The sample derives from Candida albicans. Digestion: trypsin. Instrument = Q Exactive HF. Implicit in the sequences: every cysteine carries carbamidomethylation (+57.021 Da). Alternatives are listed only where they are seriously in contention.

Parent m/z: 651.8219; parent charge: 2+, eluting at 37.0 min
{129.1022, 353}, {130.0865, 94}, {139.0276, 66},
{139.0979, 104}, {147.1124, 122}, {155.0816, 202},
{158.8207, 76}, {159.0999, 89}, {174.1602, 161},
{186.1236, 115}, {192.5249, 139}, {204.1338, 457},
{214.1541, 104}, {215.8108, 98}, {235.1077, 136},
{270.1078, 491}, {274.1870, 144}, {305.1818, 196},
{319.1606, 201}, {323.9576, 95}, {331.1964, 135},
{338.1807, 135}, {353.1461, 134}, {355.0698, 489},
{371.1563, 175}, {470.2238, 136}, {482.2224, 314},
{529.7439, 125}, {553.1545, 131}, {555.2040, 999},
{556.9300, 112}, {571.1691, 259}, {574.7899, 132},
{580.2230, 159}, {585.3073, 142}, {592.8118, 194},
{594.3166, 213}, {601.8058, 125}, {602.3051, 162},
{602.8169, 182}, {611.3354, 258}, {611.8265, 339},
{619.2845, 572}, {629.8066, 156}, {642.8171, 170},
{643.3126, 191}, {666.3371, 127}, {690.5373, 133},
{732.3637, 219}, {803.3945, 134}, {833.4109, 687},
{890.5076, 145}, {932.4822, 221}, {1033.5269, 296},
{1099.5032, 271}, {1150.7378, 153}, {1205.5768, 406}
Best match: PGDTVTIHYDGK 0.99
Molecular formula: C57H87N15O20; Theoretical neutral mass: 1301.6252 Da; Precursor error: +3.1 ppm; Explained intensity: 46%; Bonds covered: 11 of 11; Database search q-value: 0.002; From protein: FK506-binding protein 1 (RBP1, P28870); Measured neutral mass: 1301.629 Da; Residues the ladder does not order: none
Assigned peaks:
- y1, 147.1124
- y2, 204.1338
- y3, 319.1606
- y4, 482.2224
- y5, 619.2845
- y6, 732.3637
- y7, 833.4109
- y8, 932.4822
- y9, 1033.5269
- y11, 1205.5768
- b2, 155.0816
- b3, 270.1078
- b4, 371.1563
- b5, 470.2238
- b10, 1099.5032
- y1-H2O, 129.1022
- y1-NH3, 130.0865
- y2-H2O, 186.1236
- b4-H2O, 353.1461
- prec-H2O++, 642.8171